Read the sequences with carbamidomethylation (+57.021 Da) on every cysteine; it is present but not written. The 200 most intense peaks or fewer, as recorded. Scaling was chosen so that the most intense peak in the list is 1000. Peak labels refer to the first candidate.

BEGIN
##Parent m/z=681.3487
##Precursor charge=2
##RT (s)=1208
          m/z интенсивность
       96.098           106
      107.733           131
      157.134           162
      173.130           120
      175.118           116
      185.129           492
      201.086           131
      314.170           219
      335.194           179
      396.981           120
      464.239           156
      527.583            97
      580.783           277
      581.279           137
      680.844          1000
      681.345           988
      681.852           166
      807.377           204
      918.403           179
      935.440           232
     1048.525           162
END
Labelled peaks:
* 335.19 = y3+ +TSK
* 464.24 = y4+ +E
* 807.38 = y8+
* 935.44 = y9+ +Q
* 1048.53 = y10+ +L
* 185.13 = b2+ +LA
* 314.17 = b3+ +E
* 918.40 = y9-NH3+
* 580.78 = y11-NH3++
* 157.13 = a2+
* 681.35 = parent++
* 201.09 = internal AE
* 681.85 = parent++ iso1
Possible identities:
1. LAELQSNAAETSK [firm, 99%]
Modified residues: none
Molecular formula: C56H96N16O23
Share of listed intensity explained: 66%
Backbone bonds with an ion: 6 of 12
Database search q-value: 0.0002
Protein: Nucleoprotein TPR/MLP1 domain-containing protein (ASPBRDRAFT_498567, A0A1L9UNR3)
Position in protein: 300-312
Organism: Aspergillus brasiliensis
Order not fixed by the main ion series: L1-A2, S6-A9, T11-K13

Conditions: Derived from Aspergillus brasiliensis CBS 101740. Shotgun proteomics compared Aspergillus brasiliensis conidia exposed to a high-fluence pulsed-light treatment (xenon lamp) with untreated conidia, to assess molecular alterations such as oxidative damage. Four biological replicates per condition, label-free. Sample conditions: strain: CBS 101740; material: conidia; treatment: pulsed light; dose: 1.24 J/cm2. Digestion protease: trypsin. MS instrument: Q Exactive HF.